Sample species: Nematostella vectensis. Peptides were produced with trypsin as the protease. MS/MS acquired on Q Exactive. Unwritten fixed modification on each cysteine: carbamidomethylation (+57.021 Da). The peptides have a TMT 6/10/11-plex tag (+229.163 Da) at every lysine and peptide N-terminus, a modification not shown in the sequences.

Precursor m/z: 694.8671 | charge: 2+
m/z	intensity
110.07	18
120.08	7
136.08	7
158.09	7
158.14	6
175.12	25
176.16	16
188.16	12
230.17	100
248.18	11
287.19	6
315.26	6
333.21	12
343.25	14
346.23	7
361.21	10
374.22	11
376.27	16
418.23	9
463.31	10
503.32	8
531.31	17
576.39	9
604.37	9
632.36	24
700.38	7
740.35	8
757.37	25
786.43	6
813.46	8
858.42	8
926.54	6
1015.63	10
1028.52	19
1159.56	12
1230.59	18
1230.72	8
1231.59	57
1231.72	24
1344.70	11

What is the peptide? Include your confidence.
MGLTPGWGGGAR (99%)

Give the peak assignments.
158.09 [y1-NH3], 175.12 [y1], 230.17 [cleaved tag], 333.21 [a1], 361.21 [b1], 418.23 [b2], 503.32 [a3], 531.31 [b3], 604.37 [a4], 632.36 [b4], 740.35 [y8-NH3], 757.37 [y8], 786.43 [b6], 858.42 [y9], 1028.52 [y11]

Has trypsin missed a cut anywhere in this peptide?
Zero.